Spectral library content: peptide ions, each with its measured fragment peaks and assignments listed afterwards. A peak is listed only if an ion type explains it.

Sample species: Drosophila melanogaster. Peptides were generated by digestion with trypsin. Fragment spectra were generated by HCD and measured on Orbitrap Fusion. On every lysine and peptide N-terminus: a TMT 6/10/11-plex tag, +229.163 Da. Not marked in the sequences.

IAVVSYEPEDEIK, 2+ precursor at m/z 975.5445
• {"mz": 230.170, "int": 999} "intact tag"
• {"mz": 315.259, "int": 206} "a_1"
• {"mz": 342.129, "int": 61} "PED internal"
• {"mz": 343.254, "int": 339} "b_1"
• {"mz": 376.275, "int": 442} "y_1"
• {"mz": 386.296, "int": 59} "a_2"
• {"mz": 414.291, "int": 596} "b_2"
• {"mz": 471.172, "int": 82} "EPED internal"
• {"mz": 485.365, "int": 84} "a_3"
• {"mz": 489.360, "int": 188} "y_2"
• {"mz": 513.360, "int": 485} "b_3"
• {"mz": 584.434, "int": 27} "a_4"
• {"mz": 600.392, "int": 61} "y_3-H2O"
• {"mz": 612.428, "int": 219} "b_4"
• {"mz": 618.402, "int": 275} "y_3"
• {"mz": 681.450, "int": 62} "b_5-H2O"
• {"mz": 699.460, "int": 139} "b_5"
• {"mz": 733.429, "int": 82} "y_4"
• {"mz": 844.513, "int": 43} "b_6-H2O"
• {"mz": 862.524, "int": 46} "b_6"
• {"mz": 959.525, "int": 329} "y_6"
• {"mz": 960.528, "int": 391} "y_6 isotope"
• {"mz": 991.566, "int": 102} "b_7"
• {"mz": 1088.563, "int": 52} "y_7"
• {"mz": 1251.630, "int": 26} "y_8"
• {"mz": 1338.662, "int": 57} "y_9"
Assignment confidence: near certain

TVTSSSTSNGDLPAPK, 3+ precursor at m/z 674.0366
• {"mz": 230.170, "int": 569} "intact tag"
• {"mz": 237.168, "int": 125} "y_2++"
• {"mz": 287.099, "int": 32} "NGD internal"
• {"mz": 321.213, "int": 32} "y_4++"
• {"mz": 331.218, "int": 62} "b_1"
• {"mz": 376.276, "int": 348} "y_1"
• {"mz": 430.287, "int": 109} "b_2"
• {"mz": 473.329, "int": 999} "y_2"
• {"mz": 531.335, "int": 111} "b_3"
• {"mz": 544.366, "int": 134} "y_3"
• {"mz": 600.357, "int": 48} "b_4-H2O"
• {"mz": 618.367, "int": 116} "b_4"
• {"mz": 641.420, "int": 507} "y_4"
• {"mz": 687.388, "int": 61} "b_5-H2O"
• {"mz": 705.399, "int": 145} "b_5"
• {"mz": 764.436, "int": 32} "a_6"
• {"mz": 774.421, "int": 99} "b_6-H2O"
• {"mz": 792.432, "int": 128} "b_6"
• {"mz": 875.469, "int": 56} "b_7-H2O"
• {"mz": 893.479, "int": 80} "b_7"
• {"mz": 962.499, "int": 35} "b_8-H2O"
• {"mz": 980.511, "int": 39} "b_8"
• {"mz": 1266.603, "int": 123} "b_11"
• {"mz": 1267.606, "int": 147} "b_11 isotope"
Assignment confidence: near certain

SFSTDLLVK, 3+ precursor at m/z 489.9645
• {"mz": 217.082, "int": 14} "TD internal"
• {"mz": 230.170, "int": 114} "intact tag"
• {"mz": 289.207, "int": 12} "a_1"
• {"mz": 317.202, "int": 67} "b_1"
• {"mz": 359.249, "int": 13} "y_1-NH3"
• {"mz": 376.275, "int": 577} "y_1"
• {"mz": 436.276, "int": 25} "a_2"
• {"mz": 464.271, "int": 101} "b_2"
• {"mz": 475.344, "int": 744} "y_2"
• {"mz": 523.308, "int": 16} "a_3"
• {"mz": 533.293, "int": 35} "b_3-H2O"
• {"mz": 551.303, "int": 89} "b_3"
• {"mz": 588.429, "int": 175} "y_3"
• {"mz": 624.356, "int": 17} "a_4"
• {"mz": 634.341, "int": 67} "b_4-H2O"
• {"mz": 652.351, "int": 49} "b_4"
• {"mz": 701.513, "int": 15} "y_4"
• {"mz": 749.368, "int": 34} "b_5-H2O"
• {"mz": 767.378, "int": 999} "b_5"
• {"mz": 852.468, "int": 34} "a_6"
• {"mz": 880.463, "int": 185} "b_6"
• {"mz": 993.547, "int": 18} "b_7"
Assignment confidence: near certain